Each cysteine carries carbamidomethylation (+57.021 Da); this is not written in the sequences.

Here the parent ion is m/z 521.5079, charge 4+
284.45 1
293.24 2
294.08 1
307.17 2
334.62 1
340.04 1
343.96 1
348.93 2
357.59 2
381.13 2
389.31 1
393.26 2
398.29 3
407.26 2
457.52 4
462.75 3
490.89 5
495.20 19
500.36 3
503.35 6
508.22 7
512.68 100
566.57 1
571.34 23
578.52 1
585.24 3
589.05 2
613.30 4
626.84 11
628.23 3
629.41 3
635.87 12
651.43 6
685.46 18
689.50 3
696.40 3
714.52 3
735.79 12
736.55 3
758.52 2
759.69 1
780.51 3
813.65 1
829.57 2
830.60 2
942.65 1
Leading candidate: QHSFLTVEPYWTYHFK
ID confidence: 90%
Mods: none
Elemental formula: C102H135N23O25
Theoretical neutral mass: 2081.9999 Da
Precursor mass error: +1.2 ppm
Explained intensity: 32%
Bond coverage: 5 of 15
Protein match: Uncharacterized protein (NWMN_0530, A0A0H3KEM8)
Protein positions: 205-220
Species: Staphylococcus aureus
Residues whose order the peaks leave open: Q1-F4, P9-K16
Peak annotations: 457.52 = y10³⁺, 500.36 = b4, 571.34 = y8²⁺, 613.30 = b5, 626.84 = y9-H2O²⁺, 635.87 = y9²⁺, 685.46 = y10²⁺, 696.40 = b6-H2O, 714.52 = b6, 735.79 = y11²⁺

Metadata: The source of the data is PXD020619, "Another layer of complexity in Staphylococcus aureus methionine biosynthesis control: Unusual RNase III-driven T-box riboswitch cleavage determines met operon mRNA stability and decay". The sample under study is from Staphylococcus aureus subsp. aureus str. Newman. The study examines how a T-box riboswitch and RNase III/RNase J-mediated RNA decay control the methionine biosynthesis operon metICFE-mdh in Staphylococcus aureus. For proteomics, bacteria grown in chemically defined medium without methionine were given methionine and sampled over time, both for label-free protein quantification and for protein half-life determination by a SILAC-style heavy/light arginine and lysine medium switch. Sample conditions: strain: Newman; material: cells; medium: chemically defined medium without methionine; treatment: methionine addition after methionine deprivation; dose: 10 mM methionine. The protein sample was treated with trypsin for digestion. Fragment m/z values are accurate only to about 0.5.